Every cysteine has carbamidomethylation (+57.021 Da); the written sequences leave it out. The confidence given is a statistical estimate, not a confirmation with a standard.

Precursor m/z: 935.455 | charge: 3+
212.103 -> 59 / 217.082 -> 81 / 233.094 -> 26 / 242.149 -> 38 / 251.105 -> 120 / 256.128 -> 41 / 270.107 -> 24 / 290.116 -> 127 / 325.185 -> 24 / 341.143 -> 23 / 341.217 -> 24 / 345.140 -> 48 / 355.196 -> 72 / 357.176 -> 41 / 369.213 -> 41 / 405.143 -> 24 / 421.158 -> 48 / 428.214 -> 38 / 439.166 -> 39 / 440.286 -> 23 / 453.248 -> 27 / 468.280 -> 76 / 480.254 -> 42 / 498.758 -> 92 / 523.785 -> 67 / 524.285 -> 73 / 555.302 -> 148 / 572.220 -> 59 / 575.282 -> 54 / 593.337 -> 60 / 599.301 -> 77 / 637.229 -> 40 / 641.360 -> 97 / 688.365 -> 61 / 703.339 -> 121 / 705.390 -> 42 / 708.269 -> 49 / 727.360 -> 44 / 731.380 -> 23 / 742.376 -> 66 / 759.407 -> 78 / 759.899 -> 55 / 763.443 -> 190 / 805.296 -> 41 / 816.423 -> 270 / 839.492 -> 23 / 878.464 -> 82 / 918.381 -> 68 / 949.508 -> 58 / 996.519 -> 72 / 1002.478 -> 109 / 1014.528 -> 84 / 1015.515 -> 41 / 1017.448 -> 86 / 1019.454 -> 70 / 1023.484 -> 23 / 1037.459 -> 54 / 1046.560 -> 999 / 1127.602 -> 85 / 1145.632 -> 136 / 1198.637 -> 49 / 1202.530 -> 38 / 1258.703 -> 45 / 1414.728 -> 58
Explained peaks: y4 480.254, y5 +L 593.337, y7 +GI 763.443, y8 +D 878.464, y9 +A 949.508, y10 +P 1046.560, y10++ 523.785, y11 +V 1145.632, y12 +L 1258.703, b3 +LDQ 357.176, b4 +A 428.214, b7 +GCC 805.296, b8 +I 918.381, b9 +V 1017.448, b11 +GQ 1202.530, int SE 217.082, int QL 242.149, int PADG 341.143, int QLV 341.217, int QSE 345.140, y10++ 13C 524.285
Best match: LDQAGCCIVGQSEQLVPADGILYAAR - confident, 99%
Theoretical neutral mass: 2803.3633 Da | Share of listed intensity explained: 45% | Bond coverage: 14 of 25 | Protein match: Thymidine phosphorylase (TYMP, P19971) | Protein positions: 177-202 | Protein's organism: Homo sapiens | Neutral mass: 2803.343 Da | Order taken from the database: L1-Q3, G5-C7, G10-Q11, S12-Q14, G20-I21, Y23-R26

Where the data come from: In terms of species, the sample is from Homo sapiens. Sample conditions: clinical group: rheumatoid arthritis; material: CD14+ monocytes; treatment: tocilizumab; time: 4 months; method: LC-MS/MS Q Exactive. Fragment ions were generated by HCD.